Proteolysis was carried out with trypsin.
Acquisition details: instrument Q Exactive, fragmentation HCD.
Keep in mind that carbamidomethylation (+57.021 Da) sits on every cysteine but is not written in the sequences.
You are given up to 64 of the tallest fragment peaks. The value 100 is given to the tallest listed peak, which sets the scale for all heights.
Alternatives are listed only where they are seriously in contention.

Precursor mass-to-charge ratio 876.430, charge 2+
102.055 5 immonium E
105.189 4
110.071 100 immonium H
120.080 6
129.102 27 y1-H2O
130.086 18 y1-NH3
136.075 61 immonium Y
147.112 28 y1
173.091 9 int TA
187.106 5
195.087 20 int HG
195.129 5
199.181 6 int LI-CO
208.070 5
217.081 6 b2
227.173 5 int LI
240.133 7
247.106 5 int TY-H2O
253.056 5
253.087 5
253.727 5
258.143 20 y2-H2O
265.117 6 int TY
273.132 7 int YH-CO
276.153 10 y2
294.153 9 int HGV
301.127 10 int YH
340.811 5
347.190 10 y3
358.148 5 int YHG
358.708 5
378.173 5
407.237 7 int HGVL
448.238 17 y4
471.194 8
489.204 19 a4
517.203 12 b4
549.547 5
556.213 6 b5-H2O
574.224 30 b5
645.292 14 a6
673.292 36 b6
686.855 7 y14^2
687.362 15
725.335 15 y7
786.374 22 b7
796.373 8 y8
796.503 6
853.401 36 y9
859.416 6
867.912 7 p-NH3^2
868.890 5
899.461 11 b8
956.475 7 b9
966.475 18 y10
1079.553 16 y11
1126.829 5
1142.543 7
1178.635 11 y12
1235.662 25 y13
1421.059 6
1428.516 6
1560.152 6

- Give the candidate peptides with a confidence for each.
    DTYHGVLIGAGGYTAEK, 0.99

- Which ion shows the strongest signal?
  m/z 110.071 corresponds to immonium H, i.e. the immonium ion of histidine.